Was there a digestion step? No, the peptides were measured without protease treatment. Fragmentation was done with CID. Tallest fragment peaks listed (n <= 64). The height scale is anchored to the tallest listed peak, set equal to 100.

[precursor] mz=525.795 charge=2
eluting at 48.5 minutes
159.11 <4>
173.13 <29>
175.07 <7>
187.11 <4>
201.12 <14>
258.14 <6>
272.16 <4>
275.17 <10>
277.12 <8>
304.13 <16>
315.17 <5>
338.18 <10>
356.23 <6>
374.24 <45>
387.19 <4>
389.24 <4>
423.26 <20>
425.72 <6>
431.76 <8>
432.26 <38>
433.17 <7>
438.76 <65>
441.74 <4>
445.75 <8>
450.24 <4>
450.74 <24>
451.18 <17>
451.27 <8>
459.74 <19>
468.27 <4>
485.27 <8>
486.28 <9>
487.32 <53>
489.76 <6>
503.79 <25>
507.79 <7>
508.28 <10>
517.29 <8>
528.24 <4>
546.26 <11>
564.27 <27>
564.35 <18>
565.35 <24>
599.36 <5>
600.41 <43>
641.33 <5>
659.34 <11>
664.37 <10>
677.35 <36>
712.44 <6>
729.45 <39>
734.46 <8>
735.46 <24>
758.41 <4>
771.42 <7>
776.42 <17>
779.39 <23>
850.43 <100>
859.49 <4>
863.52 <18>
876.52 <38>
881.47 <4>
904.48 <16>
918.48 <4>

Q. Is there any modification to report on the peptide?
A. Nope.

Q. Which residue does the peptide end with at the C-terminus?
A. K (lysine).

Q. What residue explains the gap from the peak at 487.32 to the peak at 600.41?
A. Spacing 113.09 -> leucine or isoleucine (L/I), residue mass 113.08.

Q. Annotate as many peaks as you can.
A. 438.76 -> y7^2+, 487.32 -> y4, 374.24 -> y3, 600.41 -> y5, 729.45 -> y6, 876.52 -> y7, 677.35 -> b6, 564.27 -> b5, 451.18 -> b4, 776.42 -> b7, 304.13 -> b3-18, 904.48 -> b8, 659.34 -> b6-18, 546.26 -> b5-18, 275.17 -> y2, 277.12 -> int(FE), 175.07 -> b2, 433.17 -> b4-18, 258.14 -> y2-17, 356.23 -> y3-18, 758.41 -> b7-18, 859.49 -> y7-17

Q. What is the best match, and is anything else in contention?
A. SSFELIVQK (99%)
Likely co-fragmented peptide: SVQGIIIYR/2 at m/z 524.81, with 187.11 -> b2, 315.17 -> b3, 338.18 -> y2, 451.27 -> y3, 485.27 -> b5, 564.35 -> y4, 734.46 -> y6